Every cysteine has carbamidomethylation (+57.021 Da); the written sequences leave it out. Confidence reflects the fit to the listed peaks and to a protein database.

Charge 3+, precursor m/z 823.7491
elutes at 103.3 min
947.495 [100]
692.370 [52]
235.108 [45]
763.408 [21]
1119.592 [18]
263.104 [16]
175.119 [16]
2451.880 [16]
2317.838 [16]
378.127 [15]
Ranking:
1) DFDAAFEKVDVIATPSAPTTAFR | 0.90
PTMs: none | Calculated mass: 2468.2224 Da | Error: +1.3 ppm | Explained intensity: 90% | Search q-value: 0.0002 | Precursor neutral mass: 2468.225 Da | Stretches of unproven order: D1-F2, A4-I12, A13-T14, P15-S16, P18-F22
Peak identities:
* 175.12 = y1
* 235.11 = a2
* 263.10 = b2
* 378.13 = b3
* 692.37 = y6
* 763.41 = y7
* 947.50 = y9
* 1119.59 = y11

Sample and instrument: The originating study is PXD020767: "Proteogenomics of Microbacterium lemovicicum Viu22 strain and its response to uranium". Material from Microbacterium sp. LEw-1055 was analysed. Peptides were generated by digestion with trypsin. The peptides were measured on Q Exactive HF.